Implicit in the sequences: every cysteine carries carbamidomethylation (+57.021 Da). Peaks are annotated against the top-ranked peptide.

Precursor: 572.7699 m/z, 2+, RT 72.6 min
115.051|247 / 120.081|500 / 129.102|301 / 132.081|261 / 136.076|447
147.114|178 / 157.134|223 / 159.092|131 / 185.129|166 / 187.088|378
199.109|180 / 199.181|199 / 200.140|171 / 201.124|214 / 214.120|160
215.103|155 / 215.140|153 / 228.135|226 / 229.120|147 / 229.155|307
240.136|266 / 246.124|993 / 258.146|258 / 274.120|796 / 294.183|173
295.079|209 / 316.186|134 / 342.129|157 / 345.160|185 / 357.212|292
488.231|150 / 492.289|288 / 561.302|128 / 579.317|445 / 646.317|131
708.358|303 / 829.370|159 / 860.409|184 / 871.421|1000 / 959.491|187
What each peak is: y1 147.114; y2 294.183; y4 492.289; y5 579.317; y6 708.358; y7 871.421; b2 274.120; y1-H2O 129.102; y5-H2O 561.302; a2 246.124; internal PT 199.109; imm. F 120.081; imm. Y 136.076; imm. W 159.092
What it could be:
#1 SWYESPTFK (0.99)
PTMs: none; Formula: C55H73N11O16; Calculated mass: 1143.5237 Da; Precursor error: +1.4 ppm; Intensity explained: 52%; Bonds covered: 6 of 8; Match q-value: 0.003; Protein: Angiotensin-converting enzyme (ace, E7FFA5); Position in protein: 257-265; Precursor neutral mass: 1143.525 Da; Residues whose order the peaks leave open: S1-W2, P6-T7

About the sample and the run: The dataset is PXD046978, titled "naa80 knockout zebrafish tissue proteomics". The sample was sourced from Danio rerio. The sample: material: gut; genotype: wild type. The protein sample was treated with trypsin for digestion. Data were collected with HCD fragmentation on Orbitrap Exploris 480.